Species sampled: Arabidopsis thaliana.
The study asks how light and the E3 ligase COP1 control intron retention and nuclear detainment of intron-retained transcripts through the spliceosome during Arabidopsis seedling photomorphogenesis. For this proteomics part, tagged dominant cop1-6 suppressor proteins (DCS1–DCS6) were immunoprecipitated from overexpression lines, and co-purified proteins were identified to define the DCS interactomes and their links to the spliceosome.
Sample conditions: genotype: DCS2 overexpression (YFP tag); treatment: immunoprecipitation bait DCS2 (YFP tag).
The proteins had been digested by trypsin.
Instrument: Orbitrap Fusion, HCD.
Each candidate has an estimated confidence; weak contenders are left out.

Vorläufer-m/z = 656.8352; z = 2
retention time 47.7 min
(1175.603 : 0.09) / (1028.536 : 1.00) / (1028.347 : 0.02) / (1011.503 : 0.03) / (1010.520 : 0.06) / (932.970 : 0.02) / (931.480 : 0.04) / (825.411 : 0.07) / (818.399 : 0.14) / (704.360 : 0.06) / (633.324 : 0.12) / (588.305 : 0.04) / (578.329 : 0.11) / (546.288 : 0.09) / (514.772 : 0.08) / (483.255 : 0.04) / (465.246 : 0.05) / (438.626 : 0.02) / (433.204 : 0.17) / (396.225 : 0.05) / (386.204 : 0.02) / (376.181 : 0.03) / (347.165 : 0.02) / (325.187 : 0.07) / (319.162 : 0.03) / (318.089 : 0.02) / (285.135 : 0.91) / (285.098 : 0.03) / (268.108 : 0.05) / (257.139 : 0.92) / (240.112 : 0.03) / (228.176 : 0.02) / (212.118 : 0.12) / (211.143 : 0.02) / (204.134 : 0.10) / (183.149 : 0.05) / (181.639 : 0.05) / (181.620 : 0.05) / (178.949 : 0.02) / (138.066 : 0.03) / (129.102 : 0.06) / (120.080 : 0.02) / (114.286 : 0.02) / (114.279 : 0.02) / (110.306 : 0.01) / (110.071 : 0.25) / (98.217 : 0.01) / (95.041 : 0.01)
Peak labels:
204.134 y_2 +GK
319.162 y_3 +D
376.181 y_4 +G
433.204 y_5 +G
546.288 y_6 +I
633.324 y_7 +S
704.360 y_8 +A
818.399 y_9 +N
931.480 y_10 +I
1028.536 y_11 +P
514.772 y_11^2+
1175.603 y_12 +F
588.305 y_12^2+
285.135 b_2 +HF
129.102 y_1-H2O
1010.520 y_11-H2O
1011.503 y_11-NH3
257.139 a_2
183.149 internal PI-CO
211.143 internal PI
325.187 internal PIN
386.204 internal INAS
396.225 internal PINA
483.255 internal PINAS
110.071 Imm-H
120.080 Imm-F
Best match: HFPINASIGGDGK
Posterior probability: 99%
Mods: none; Elemental formula: C58H89N17O18; Precursor mass error: -1.0 ppm; Bond coverage: 11 of 12; Measured neutral mass: 1311.656 Da